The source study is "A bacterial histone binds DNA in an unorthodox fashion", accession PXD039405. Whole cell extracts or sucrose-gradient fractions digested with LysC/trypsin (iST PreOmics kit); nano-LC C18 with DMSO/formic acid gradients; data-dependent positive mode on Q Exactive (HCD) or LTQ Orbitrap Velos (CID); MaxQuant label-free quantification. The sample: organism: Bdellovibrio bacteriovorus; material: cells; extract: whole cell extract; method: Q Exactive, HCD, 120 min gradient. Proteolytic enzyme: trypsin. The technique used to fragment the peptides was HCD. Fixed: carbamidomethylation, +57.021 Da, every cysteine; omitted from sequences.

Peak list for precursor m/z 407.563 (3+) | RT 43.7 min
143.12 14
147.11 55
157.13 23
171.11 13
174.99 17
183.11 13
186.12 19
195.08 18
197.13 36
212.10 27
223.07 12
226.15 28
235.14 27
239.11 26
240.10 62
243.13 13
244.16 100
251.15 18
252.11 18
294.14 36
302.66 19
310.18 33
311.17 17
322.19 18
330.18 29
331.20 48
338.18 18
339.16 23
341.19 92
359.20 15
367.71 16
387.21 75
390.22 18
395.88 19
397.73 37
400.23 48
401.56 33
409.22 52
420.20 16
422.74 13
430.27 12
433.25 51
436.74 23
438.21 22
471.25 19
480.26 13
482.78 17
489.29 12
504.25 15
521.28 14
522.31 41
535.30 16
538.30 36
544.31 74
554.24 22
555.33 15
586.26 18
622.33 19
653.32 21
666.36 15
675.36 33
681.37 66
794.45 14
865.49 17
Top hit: QQVALHNVSPK
Chance of being right: 50%
Alternative assignments: QQVAIHNVSPK (confidence 50%)
The I/L forms fit the peaks equally well.
Peak annotations (best match):
ion	m/z
int(VA-CO)	143.12
y1	147.11
int(VA)	171.11
y2-H2O	226.15
b2-H2O	239.11
b2-NH3	240.10
y2	244.16
int(LH)	251.15
int(HN)	252.11
int(ALH)	322.19
b6-H2O++	330.18
y3	331.20
b3-H2O	338.18
b3-NH3	339.16
y6++	341.19
b7-H2O++	387.21
y7++	397.73
p-H2O+++	401.56
b4-H2O	409.22
y4	430.27
y8++	433.25
b8-H2O++	436.74
int(HNVS)	438.21
b9-H2O++	480.26
y9++	482.78
y10-NH3++	538.30
y5	544.31
y6	681.37
y7	794.45
y8	865.49